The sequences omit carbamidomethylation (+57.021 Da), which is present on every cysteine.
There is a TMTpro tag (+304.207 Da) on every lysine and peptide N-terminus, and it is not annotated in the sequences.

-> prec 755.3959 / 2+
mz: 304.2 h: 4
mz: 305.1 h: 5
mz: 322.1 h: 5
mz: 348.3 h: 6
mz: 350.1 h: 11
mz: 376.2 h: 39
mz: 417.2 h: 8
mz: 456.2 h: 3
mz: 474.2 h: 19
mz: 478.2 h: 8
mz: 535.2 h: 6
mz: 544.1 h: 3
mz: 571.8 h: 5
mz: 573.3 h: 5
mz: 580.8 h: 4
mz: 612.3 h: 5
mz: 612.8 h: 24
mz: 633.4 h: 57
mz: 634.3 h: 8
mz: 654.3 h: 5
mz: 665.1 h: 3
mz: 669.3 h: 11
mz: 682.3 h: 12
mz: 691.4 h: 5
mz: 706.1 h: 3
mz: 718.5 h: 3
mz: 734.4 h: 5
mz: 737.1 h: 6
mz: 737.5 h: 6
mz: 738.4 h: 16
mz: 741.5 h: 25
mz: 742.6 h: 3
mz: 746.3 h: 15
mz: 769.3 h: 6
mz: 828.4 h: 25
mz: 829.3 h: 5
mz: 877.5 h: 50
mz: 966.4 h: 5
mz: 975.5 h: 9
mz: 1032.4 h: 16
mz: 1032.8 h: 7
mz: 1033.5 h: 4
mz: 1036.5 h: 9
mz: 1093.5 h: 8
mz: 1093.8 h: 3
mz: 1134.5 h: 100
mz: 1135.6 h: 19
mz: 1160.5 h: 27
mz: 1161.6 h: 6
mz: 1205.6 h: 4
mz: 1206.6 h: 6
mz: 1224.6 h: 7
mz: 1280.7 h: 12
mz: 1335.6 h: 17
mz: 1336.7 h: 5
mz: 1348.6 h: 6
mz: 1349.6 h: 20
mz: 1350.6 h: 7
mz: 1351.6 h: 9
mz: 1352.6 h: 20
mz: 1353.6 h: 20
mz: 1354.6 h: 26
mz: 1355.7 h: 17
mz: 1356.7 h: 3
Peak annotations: y2 at 304.2 | y3 at 417.2 | y5 at 633.4 | y8 at 966.4 | y10 at 1134.5 | b1 at 376.2 | b4 at 691.4 | b6 at 877.5 | b8 at 1093.5 | b9 at 1206.6 | b10 at 1335.6 | a1 at 348.3 | precursor-H2O^2 at 746.3 | y5 iso1 at 634.3 | y10 iso1 at 1135.6 | b10 iso1 at 1336.7
Call: APAFADSEIER
ID confidence: 0.99
Modifications: only the fixed ones; Backbone bonds with an ion: 7 of 10; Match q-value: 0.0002; Observed mass: 1508.777 Da

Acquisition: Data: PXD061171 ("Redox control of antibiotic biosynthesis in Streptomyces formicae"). The specimen is from Streptomyces formicae. Experimental condition: material: whole-cell biomass; medium: SFM agar; time: 5 days growth. The digestion used trypsin. Mass spectrometer Orbitrap Eclipse, fragmentation CID. Fragment tolerance: 0.5 m/z.